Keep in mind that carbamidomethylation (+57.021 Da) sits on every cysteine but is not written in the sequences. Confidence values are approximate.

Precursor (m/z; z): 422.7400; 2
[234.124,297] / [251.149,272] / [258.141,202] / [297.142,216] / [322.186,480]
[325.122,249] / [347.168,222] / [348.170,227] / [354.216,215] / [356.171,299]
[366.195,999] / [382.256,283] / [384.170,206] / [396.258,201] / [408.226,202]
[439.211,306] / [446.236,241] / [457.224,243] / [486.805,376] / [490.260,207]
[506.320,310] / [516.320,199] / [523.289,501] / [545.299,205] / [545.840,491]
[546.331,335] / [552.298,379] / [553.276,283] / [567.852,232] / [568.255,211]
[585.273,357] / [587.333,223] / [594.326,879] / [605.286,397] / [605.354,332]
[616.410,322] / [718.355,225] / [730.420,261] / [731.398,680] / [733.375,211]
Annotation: y(4) at 523.289; y(5) +A at 594.326; y(6) +H at 731.398; y(6)^2+ at 366.195; b(2) +IH at 251.149; b(3) +A at 322.186; y(2)-NH3 at 258.141; b(5)-H2O at 552.298; HAF internal at 356.171
Peptide: IHAFTQK (prob. 80%)
Neutral mass: 843.465 Da

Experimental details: The sample material stems from Adineta vaga. The proteins had been digested by trypsin. Recorded on timsTOF Pro.